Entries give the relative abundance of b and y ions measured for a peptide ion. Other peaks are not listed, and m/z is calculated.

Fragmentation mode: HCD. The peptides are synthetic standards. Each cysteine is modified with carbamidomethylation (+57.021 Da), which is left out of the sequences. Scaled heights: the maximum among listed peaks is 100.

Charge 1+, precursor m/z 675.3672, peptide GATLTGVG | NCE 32
175.108 <18%> (y(2)); 230.114 <100%> (b(3)); 333.177 <22%> (y(4)); 343.198 <27%> (b(4)); 444.245 <33%> (b(5)); 600.335 <13%> (b(7))

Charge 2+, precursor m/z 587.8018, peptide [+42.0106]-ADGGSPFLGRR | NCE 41
175.119 <47%> (y(1)); 229.082 <37%> (b(2)); 286.103 <47%> (b(3)); 324.701 <2%> (y(5)++); 331.220 <2%> (y(2)); 343.125 <27%> (b(4));
373.227 <41%> (y(6)++); 388.242 <8%> (y(3)); 416.743 <9%> (y(7)++); 430.157 <8%> (b(5)); 445.254 <6%> (y(8)++); 473.764 <100%> (y(9)++);
501.326 <6%> (y(4)); 531.278 <7%> (y(10)++); 648.394 <5%> (y(5)); 745.447 <11%> (y(6)); 832.479 <1%> (y(7)); 889.500 <1%> (y(8));
946.522 <2%> (y(9)); 1000.485 <2%> (b(10))

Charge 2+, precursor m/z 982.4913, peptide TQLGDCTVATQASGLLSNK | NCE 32
147.113 <7%> (y(1)); 230.114 <100%> (b(2)); 261.156 <13%> (y(2)); 343.198 <13%> (b(3)); 348.188 <31%> (y(3)); 400.219 <4%> (b(4));
461.272 <28%> (y(4)); 574.356 <4%> (y(5)); 631.377 <18%> (y(6)); 675.277 <2%> (b(6)); 718.409 <25%> (y(7)); 776.324 <3%> (b(7));
789.446 <28%> (y(8)); 867.938 <2%> (y(17)++); 875.393 <4%> (b(8)); 917.505 <13%> (y(9)); 946.430 <3%> (b(9)); 1018.553 <34%> (y(10));
1089.590 <58%> (y(11)); 1188.658 <23%> (y(12)); 1289.706 <17%> (y(13)); 1449.737 <9%> (y(14)); 1564.764 <6%> (y(15)); 1621.785 <15%> (y(16));
1734.869 <6%> (y(17))

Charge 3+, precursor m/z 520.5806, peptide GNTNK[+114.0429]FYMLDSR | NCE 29
172.072 <13%> (b(2)); 175.119 <7%> (y(1)); 245.635 <4%> (y(4)++); 262.151 <83%> (y(2)); 273.119 <3%> (b(3)); 311.155 <6%> (y(5)++);
315.154 <2%> (b(5)++); 377.178 <47%> (y(3)); 387.162 <3%> (b(4)); 392.687 <5%> (y(6)++); 490.262 <88%> (y(4)); 587.290 <6%> (y(8)++);
621.302 <100%> (y(5)); 629.300 <11%> (b(5)); 694.835 <6%> (y(10)++); 776.369 <20%> (b(6)); 784.366 <58%> (y(6)); 931.434 <15%> (y(7));
939.432 <13%> (b(7))

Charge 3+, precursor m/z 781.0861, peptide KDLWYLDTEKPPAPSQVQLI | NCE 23
132.102 <13%> (y(1)); 245.186 <34%> (y(2)); 357.213 <2%> (b(3)); 373.245 <6%> (y(3)); 518.261 <2%> (b(8)++); 543.293 <5%> (b(4));
582.782 <2%> (b(9)++); 646.830 <3%> (b(10)++); 695.356 <2%> (b(11)++); 706.356 <9%> (b(5)); 779.401 <49%> (b(13)++); 784.456 <8%> (y(7));
819.440 <7%> (b(6)); 827.927 <2%> (b(14)++); 871.443 <8%> (b(15)++); 934.467 <7%> (b(7)); 935.473 <62%> (b(16)++); 985.007 <45%> (b(17)++);
1035.515 <5%> (b(8)); 1049.036 <100%> (b(18)++); 1105.578 <26%> (b(19)++); 1164.557 <9%> (b(9)); 1292.652 <3%> (b(10))

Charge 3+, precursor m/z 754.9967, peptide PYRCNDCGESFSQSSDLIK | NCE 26
147.113 <16%> (y(1)); 260.197 <10%> (y(2)); 261.123 <2%> (b(2)); 346.153 <2%> (b(5)++); 373.281 <7%> (y(3)); 395.719 <2%> (y(7)++);
403.666 <20%> (b(6)++); 417.224 <9%> (b(3)); 439.235 <6%> (y(8)++); 483.681 <11%> (b(7)++); 488.308 <6%> (y(4)); 512.192 <10%> (b(8)++);
512.769 <7%> (y(9)++); 556.285 <2%> (y(10)++); 575.340 <15%> (y(5)); 576.714 <63%> (b(9)++); 620.229 <59%> (b(10)++); 662.372 <46%> (y(6));
691.298 <5%> (b(5)); 693.764 <12%> (b(11)++); 729.332 <1%> (y(13)++); 737.280 <11%> (b(12)++); 790.430 <28%> (y(7)); 801.309 <7%> (b(13)++);
806.325 <22%> (b(6)); 844.825 <4%> (b(14)++); 877.463 <100%> (y(8)); 945.854 <17%> (b(16)++); 966.356 <6%> (b(7)); 1001.933 <7%> (y(17)++);
1002.397 <9%> (b(17)++); 1023.377 <10%> (b(8)); 1024.531 <38%> (y(9)); 1058.939 <4%> (b(18)++); 1083.465 <9%> (y(18)++); 1111.563 <49%> (y(10));
1152.420 <26%> (b(9)); 1239.452 <13%> (b(10)); 1240.606 <5%> (y(11)); 1297.627 <7%> (y(12)); 1386.520 <7%> (b(11)); 1457.658 <4%> (y(13));
1473.552 <2%> (b(12))

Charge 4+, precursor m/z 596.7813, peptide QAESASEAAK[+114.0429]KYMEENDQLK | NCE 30
147.113 <24%> (y(1)); 200.103 <8%> (b(2)); 260.197 <13%> (y(2)); 329.146 <8%> (b(3)); 388.255 <8%> (y(3)); 416.178 <5%> (b(4));
487.215 <5%> (b(5)); 503.282 <14%> (y(4)); 537.600 <7%> (y(12)+++); 561.279 <24%> (y(13)+++); 604.293 <5%> (y(14)+++); 617.325 <23%> (y(5));
633.304 <20%> (y(15)+++); 649.308 <20%> (y(10)++); 656.983 <9%> (y(16)+++); 685.993 <17%> (y(17)+++); 746.368 <31%> (y(6)); 770.377 <45%> (y(11)++);
805.896 <78%> (y(12)++); 841.414 <100%> (y(13)++); 875.411 <40%> (y(7)); 905.936 <19%> (y(14)++); 949.452 <36%> (y(15)++); 984.970 <7%> (y(16)++);
1006.451 <21%> (y(8)); 1028.486 <9%> (y(17)++); 1169.514 <21%> (y(9)); 1297.609 <7%> (y(10))

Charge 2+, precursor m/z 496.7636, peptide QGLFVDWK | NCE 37
147.113 <30%> (y(1)); 186.087 <10%> (b(2)); 299.171 <9%> (b(3)); 333.192 <100%> (y(2)); 448.219 <34%> (y(3)); 547.287 <27%> (y(4));
694.356 <20%> (y(5)); 807.440 <3%> (y(6)); 864.461 <3%> (y(7))

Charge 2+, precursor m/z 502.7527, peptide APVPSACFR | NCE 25
169.097 <30%> (b(2)); 268.166 <25%> (b(3)); 369.174 <35%> (y(6)++); 418.708 <7%> (y(7)++); 467.234 <5%> (y(8)++); 553.255 <2%> (y(4));
640.287 <5%> (y(5)); 737.340 <100%> (y(6)); 836.408 <11%> (y(7))

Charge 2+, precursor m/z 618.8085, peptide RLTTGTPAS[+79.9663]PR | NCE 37
175.119 <27%> (y(1)); 270.192 <3%> (b(2)); 272.172 <100%> (y(2)); 472.288 <2%> (b(4)); 529.309 <4%> (b(5)); 607.260 <2%> (y(5));
630.357 <31%> (b(6)); 727.410 <2%> (b(7)); 798.447 <6%> (b(8)); 1062.498 <2%> (b(10))

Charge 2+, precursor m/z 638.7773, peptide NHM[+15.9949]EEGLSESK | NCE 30
147.113 <32%> (y(1)); 234.145 <81%> (y(2)); 252.109 <100%> (b(2)); 363.187 <7%> (y(3)); 399.145 <16%> (b(3)); 450.219 <25%> (y(4));
581.756 <69%> (y(10)++); 620.325 <21%> (y(6)); 657.230 <5%> (b(5)); 714.251 <8%> (b(6)); 749.368 <18%> (y(7)); 827.335 <10%> (b(7));
878.410 <47%> (y(8)); 1025.446 <81%> (y(9)); 1043.410 <7%> (b(9))

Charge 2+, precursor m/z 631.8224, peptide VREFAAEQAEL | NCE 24
132.102 <29%> (y(1)); 256.177 <5%> (b(2)); 261.145 <26%> (y(2)); 332.182 <13%> (y(3)); 402.206 <32%> (b(7)++); 460.240 <16%> (y(4));
466.235 <68%> (b(8)++); 501.754 <95%> (b(9)++); 532.288 <11%> (b(4)); 566.275 <63%> (b(10)++); 589.283 <8%> (y(5)); 603.325 <37%> (b(5));
674.362 <45%> (b(6)); 803.405 <63%> (b(7)); 931.463 <76%> (b(8)); 1002.500 <100%> (b(9)); 1131.543 <37%> (b(10))

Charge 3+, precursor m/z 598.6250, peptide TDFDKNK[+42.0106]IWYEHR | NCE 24
175.119 <5%> (y(1)); 217.082 <31%> (b(2)); 302.646 <6%> (y(4)++); 312.178 <13%> (y(2)); 364.150 <2%> (b(3)); 395.685 <25%> (y(5)++);
441.220 <18%> (y(3)); 446.214 <31%> (b(7)++); 452.227 <5%> (y(6)++); 479.177 <3%> (b(4)); 502.756 <6%> (b(8)++); 594.301 <5%> (y(8)++);
595.796 <17%> (b(9)++); 604.284 <50%> (y(4)); 658.349 <12%> (y(9)++); 677.327 <3%> (b(10)++); 715.862 <23%> (y(10)++); 721.315 <3%> (b(6));
741.849 <1%> (b(11)++); 789.397 <100%> (y(11)++); 790.363 <98%> (y(5)); 810.378 <1%> (b(12)++); 846.910 <26%> (y(12)++); 891.421 <30%> (b(7));
903.447 <11%> (y(6)); 1004.505 <25%> (b(8)); 1073.553 <1%> (y(7)); 1190.584 <3%> (b(9))